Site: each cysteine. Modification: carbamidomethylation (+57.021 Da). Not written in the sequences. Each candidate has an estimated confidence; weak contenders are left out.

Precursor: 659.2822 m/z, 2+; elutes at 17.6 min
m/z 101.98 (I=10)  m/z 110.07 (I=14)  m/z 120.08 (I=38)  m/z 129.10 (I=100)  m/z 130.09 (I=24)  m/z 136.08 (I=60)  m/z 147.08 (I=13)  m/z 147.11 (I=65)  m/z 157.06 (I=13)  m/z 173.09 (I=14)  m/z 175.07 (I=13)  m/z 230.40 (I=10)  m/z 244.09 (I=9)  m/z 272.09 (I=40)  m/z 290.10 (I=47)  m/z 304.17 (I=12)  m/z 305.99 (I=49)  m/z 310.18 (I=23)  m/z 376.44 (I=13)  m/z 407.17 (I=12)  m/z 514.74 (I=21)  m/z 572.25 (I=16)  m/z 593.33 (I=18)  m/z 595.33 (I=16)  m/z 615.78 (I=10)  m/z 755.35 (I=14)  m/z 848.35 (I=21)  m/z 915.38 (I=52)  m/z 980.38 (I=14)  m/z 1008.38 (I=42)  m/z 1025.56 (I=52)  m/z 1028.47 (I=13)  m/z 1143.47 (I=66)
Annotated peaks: 147.11 y1 +K | 310.18 y2 +Y | 755.35 y5 +REC | 915.38 y6 +C | 1028.47 y7 +I | 514.74 y7++ | 572.25 y8++ +D | 175.07 b2 +SS | 290.10 b3 +D | 848.35 b7 | 1008.38 b8 +C | 129.10 y1-H2O | 130.09 y1-NH3 | 157.06 b2-H2O | 272.09 b3-H2O | 147.08 a2 | 136.08 Y immonium
What it could be:
* SSDICRECYK (confident, 99%)
Modified residues: only the fixed ones | Theoretical neutral mass: 1316.5489 Da | Intensity explained: 62% | Backbone bonds with an ion: 7 of 9 | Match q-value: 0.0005 | Protein match: Sigma-54 interacting protein (CD630_32330, Q17ZX8) | Residues: 76-85 | Protein's organism: Clostridioides difficile | Residues the ladder does not order: R6-E7

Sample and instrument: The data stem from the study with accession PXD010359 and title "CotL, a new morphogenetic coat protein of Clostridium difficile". The sample derives from Clostridioides difficile 630. Sample conditions: strain: 630; material: spores; extract: total spore proteins, urea 8 M. enzyme=trypsin. Instrument: Q Exactive HF; fragmentation: HCD.